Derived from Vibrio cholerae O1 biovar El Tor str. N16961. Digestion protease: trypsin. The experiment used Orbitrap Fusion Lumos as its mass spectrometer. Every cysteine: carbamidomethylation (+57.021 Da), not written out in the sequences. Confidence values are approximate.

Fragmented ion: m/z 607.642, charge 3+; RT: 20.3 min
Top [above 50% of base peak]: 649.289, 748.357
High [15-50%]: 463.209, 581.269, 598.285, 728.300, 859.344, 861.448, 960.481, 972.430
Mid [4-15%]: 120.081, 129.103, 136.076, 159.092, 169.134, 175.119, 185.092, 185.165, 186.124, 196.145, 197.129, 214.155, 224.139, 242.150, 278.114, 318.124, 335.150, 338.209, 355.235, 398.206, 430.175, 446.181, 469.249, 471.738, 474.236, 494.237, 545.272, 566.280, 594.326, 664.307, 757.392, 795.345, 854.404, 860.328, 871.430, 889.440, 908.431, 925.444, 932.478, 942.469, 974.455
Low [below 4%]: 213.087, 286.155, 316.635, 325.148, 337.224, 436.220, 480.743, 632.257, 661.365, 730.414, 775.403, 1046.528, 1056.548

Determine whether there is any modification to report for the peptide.
No.

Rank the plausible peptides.
1) ETGKPVYNAIVWQCR - 99%

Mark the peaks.
mz,ion
748.357,y5
649.289,y4
960.481,b9
463.209,y3
861.448,y6
136.076,imm. Y
175.119,y1
594.326,b6-H2O
942.469,b9-H2O
197.129,int. PV
757.392,b7-H2O
871.430,b8-H2O
932.478,y7
545.272,int. PVYNA
159.092,imm. W
474.236,int. PVYN
335.150,y2
186.124,int. GK
169.134,int. PV-CO
471.738,b9-H2O²⁺
278.114,int. YN
446.181,y3-NH3
889.440,b8
318.124,y2-NH3
398.206,b4-H2O
316.635,y4-NH3²⁺
325.148,y4²⁺
775.403,b7
480.743,b9²⁺
632.257,y4-NH3
213.087,b2-H2O
1056.548,b10-NH3
286.155,int. VW
1046.528,y8
436.220,b8-H2O²⁺

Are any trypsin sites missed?
Count: 0.

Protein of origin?
Glycerol kinase (glpK, Q9KLJ9), residues 93 to 107.